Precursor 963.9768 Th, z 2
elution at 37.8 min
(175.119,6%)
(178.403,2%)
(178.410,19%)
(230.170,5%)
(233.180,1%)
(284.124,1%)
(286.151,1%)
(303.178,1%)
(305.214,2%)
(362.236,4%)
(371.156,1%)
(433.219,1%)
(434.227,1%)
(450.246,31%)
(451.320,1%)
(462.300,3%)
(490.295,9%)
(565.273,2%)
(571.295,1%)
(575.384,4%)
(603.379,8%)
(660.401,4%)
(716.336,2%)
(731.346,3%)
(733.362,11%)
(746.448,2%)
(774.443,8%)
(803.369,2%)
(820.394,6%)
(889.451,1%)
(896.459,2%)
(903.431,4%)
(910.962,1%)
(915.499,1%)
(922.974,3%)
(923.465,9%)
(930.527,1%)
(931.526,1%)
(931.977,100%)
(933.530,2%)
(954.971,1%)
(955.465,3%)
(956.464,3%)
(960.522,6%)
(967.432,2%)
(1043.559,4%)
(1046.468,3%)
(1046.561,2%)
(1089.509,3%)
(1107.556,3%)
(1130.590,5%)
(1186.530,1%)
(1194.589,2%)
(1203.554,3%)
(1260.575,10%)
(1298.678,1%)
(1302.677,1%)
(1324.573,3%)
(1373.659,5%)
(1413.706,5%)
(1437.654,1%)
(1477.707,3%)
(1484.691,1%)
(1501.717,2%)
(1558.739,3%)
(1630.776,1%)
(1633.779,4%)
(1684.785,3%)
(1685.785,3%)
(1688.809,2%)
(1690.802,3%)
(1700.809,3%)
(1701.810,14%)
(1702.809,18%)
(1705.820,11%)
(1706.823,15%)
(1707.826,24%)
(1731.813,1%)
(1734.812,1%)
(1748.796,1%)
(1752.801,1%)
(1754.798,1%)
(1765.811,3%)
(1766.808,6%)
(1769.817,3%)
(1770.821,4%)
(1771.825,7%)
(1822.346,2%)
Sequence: (+304.21)-GQLGNWM(+15.99)SPADFQR
Assignment confidence: 0.99
PTMs: a TMTpro tag on the N-terminus and oxidation on M7
Molecular formula: C78[13C]7H128N22[15N]2O25S
Monoisotopic mass: 1925.9379 Da
Mass error: +0.6 ppm
Bonds covered: 12 of 13
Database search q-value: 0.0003
Protein match: Phosphoenolpyruvate carboxykinase [GTP], mitochondrial (PCK2, Q16822)
Residues: 129-142
Protein's organism: Homo sapiens
Measured neutral mass: 1925.939 Da
Ion assignments: parent-CH4SO^2 (931.977), y3 (450.246), y6 (733.362), y11-CH4SO (1260.575), b2 (490.295), b5 (774.443), b3 (603.379), y1 (175.119), y7 (820.394), b6 (960.522), y12-CH4SO (1373.659), b11-CH4SO (1413.706), b8-CH4SO (1130.590), b7-CH4SO (1043.559), y8-CH4SO (903.431), b1 (362.236), b4 (660.401), a3 (575.384), parent-NH3^2 (955.465), y11 (1324.573), y9-CH4SO (1089.509), a2 (462.300), b11 (1477.707), y10-CH4SO (1203.554), b7 (1107.556), b8 (1194.589), whole tag (305.214), y6-NH3 (716.336), y7-NH3 (803.369), y4 (565.273), y13-CH4SO (1501.717), a5 (746.448), y8 (967.432), parent-H2O^2 (954.971), y12 (1437.654), y2 (303.178), int PAD (284.124), y3-NH3 (433.219), b13-H2O (1734.812), b10-CH4SO (1298.678), y2-NH3 (286.151), int SPAD (371.156)

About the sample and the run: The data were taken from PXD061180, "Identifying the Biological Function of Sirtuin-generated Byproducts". The sample analysed here came from Homo sapiens. Conditions of this sample: strain: HCT116; material: cell lysate; extract: soluble fraction after 48-58 °C heat gradient; multiplexed treatments: water control, O-acetyl-ADP-ribose, ADP-ribose, nicotinamide, NAD, AMP (1 mM each). The protease used was trypsin. The spectra come from Orbitrap Fusion Lumos, and fragmentation was by HCD.